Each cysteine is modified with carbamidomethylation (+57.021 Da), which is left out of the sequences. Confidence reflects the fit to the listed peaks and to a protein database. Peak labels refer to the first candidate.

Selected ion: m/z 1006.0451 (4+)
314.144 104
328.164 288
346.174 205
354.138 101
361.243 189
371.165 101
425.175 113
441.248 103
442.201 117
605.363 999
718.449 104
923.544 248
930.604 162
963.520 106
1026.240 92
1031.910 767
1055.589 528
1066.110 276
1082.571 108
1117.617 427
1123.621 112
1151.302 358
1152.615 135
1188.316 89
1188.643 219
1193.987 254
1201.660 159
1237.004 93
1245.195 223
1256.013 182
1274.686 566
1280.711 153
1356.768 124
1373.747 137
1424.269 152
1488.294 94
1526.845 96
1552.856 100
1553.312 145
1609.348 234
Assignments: 361.243 is y3 +TIK; 605.363 is y5 +PF; 718.449 is y6 +I; 930.604 is y8 +LV; 923.544 is y16^2; 1066.110 is y19^2 +GLD; 1123.621 is y20^2 +N[+0.9840]; 1201.660 is y22^2 +GV; 1031.910 is y28^3; 1055.589 is y29^3 +A; 1117.617 is y30^3 +W; 1151.302 is y31^3 +T; 1193.987 is y32^3 +Q; 1274.686 is y35^3 +GGQ; 314.144 is b4; 442.201 is b5 +Q; 425.175 is b5-NH3; 328.164 is internal PFT-H2O; 346.174 is internal PFT; 371.165 is internal QGGQ
Interpretation: AQGGQQTWAPERPLVGVN[+0.9840]GLDVTSLRPFDLVIPFTIK (90%)
Chemical formula: C184H290N48O53
Bond coverage: 15 of 36
Taxon: Homo sapiens
Order not fixed by the main ion series: A1-Q2, P10-V15, G16-V17, G19-D21, V22-D29, L30-V31, P33-F34, T35-K37

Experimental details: Species of origin: Homo sapiens. Recorded for this sample: material: saphenous vein tissue; clinical group: varicose vein; extract: 0.5 M NaCl extract. The fragmentation method was HCD.